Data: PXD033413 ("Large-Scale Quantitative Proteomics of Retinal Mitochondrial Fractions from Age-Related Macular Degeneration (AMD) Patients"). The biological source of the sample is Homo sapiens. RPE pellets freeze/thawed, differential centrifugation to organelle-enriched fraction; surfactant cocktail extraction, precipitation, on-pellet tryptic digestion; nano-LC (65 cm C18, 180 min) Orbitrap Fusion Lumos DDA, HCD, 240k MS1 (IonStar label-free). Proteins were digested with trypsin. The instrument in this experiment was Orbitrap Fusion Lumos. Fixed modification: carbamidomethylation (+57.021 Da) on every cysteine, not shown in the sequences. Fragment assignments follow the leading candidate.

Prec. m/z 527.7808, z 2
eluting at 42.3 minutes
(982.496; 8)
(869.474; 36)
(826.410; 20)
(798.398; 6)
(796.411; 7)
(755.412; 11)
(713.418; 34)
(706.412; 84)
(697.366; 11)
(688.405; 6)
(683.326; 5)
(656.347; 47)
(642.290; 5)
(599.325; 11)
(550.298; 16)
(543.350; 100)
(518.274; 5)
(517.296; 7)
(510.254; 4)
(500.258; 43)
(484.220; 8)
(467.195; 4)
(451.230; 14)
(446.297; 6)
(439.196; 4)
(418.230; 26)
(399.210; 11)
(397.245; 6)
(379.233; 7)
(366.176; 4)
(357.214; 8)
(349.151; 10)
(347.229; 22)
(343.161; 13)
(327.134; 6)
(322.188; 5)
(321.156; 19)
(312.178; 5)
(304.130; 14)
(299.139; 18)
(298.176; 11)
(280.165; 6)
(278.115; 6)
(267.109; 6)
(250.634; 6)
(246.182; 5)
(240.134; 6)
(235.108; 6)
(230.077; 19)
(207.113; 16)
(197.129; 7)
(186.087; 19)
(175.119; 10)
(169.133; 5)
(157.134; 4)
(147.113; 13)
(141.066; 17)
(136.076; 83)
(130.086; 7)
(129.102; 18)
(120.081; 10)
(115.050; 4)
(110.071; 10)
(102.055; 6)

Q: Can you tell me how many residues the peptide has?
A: Its length is 10 residues.

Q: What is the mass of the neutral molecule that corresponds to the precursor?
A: 1053.547 Da [(m/z − 1.00728) × 2].

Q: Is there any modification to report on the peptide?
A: No modification to report.

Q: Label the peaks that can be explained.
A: 147.113: y1 +K | 246.182: y2 +V | 347.229: y3 +T | 446.297: y4 +V | 543.350: y5 +P | 706.412: y6 +Y | 869.474: y7 +Y | 115.050: b2 +GG | 186.087: b3 +A | 349.151: b4 +Y | 129.102: y1-H2O | 130.086: y1-NH3 | 688.405: y6-H2O | 321.156: a4 | 169.133: internal-PV-CO | 197.129: internal-PV | 207.113: internal-AY-CO | 235.108: internal-AY | 280.165: internal-PVT-H2O | 298.176: internal-PVT | 299.139: internal-YY-CO | 327.134: internal-YY | 397.245: internal-PVTV | 136.076: immonium Y

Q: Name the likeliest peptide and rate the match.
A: GGAYYPVTVK
Match confidence: 99%
Other candidates: nothing close